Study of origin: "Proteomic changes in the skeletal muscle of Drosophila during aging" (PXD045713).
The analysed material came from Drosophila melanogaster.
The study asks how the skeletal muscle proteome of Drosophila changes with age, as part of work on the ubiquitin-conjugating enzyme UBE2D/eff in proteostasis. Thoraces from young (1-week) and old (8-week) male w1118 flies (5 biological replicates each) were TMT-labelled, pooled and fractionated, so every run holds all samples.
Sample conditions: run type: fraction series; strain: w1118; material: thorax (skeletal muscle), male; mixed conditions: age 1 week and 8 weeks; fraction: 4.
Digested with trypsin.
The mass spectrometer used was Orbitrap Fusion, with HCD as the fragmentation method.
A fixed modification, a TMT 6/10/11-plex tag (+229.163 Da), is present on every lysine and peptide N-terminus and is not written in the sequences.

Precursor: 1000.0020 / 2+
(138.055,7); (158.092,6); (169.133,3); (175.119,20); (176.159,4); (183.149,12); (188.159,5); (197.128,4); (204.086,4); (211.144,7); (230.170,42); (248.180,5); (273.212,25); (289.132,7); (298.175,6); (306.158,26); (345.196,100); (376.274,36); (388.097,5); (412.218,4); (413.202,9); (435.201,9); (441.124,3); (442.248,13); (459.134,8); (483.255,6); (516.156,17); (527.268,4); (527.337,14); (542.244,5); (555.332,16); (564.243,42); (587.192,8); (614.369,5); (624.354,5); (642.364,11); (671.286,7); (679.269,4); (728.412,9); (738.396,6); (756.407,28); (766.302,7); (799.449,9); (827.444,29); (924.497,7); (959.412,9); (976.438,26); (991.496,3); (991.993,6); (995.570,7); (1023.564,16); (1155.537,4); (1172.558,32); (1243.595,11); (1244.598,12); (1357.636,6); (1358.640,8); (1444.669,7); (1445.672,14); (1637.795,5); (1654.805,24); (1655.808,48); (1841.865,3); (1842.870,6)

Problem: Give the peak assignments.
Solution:
* 175.119 = y1
* 306.158 = y2
* 435.201 = y3
* 564.243 = y4
* 679.269 = y5
* 766.302 = y6
* 976.438 = y8
* 1172.558 = y10
* 1243.595 = y11
* 1357.636 = y12
* 1444.669 = y13
* 1654.805 = y15
* 345.196 = b1
* 442.248 = b2
* 555.332 = b3
* 642.364 = b4
* 756.407 = b5
* 827.444 = b6
* 924.497 = b7
* 1023.564 = b8
* 158.092 = y1-NH3
* 289.132 = y2-NH3
* 959.412 = y8-NH3
* 1155.537 = y10-NH3
* 624.354 = b4-H2O
* 738.396 = b5-H2O
* 527.337 = a3
* 614.369 = a4
* 728.412 = a5
* 799.449 = a6
* 995.570 = a8
* 991.496 = parent-NH3(2+)
* 169.133 = int(PV-CO)
* 183.149 = int(PL-CO)
* 197.128 = int(PV)
* 211.144 = int(PL)
* 298.175 = int(PLS)
* 412.218 = int(PLSN)
* 413.202 = int(PISD)
* 483.255 = int(PLSNA)
* 542.244 = int(PISDE)
* 671.286 = int(PISDEE)
* 230.170 = whole tag
* 991.993 = parent-NH3(2+) M+1
* 1244.598 = y11 M+1
* 1358.640 = y12 M+1

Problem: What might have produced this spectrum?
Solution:
- DPLSNAPVPISDEEMR - confident, 99%

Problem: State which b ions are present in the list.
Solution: b1, b2, b3, b4, b5, b6, b7 and b8.

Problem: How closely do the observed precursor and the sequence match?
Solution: Compared with the calculated m/z (1000.0038), the error amounts to -1.8 ppm.

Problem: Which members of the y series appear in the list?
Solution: y1, y2, y3, y4, y5, y6, y8, y10, y11, y12, y13 and y15.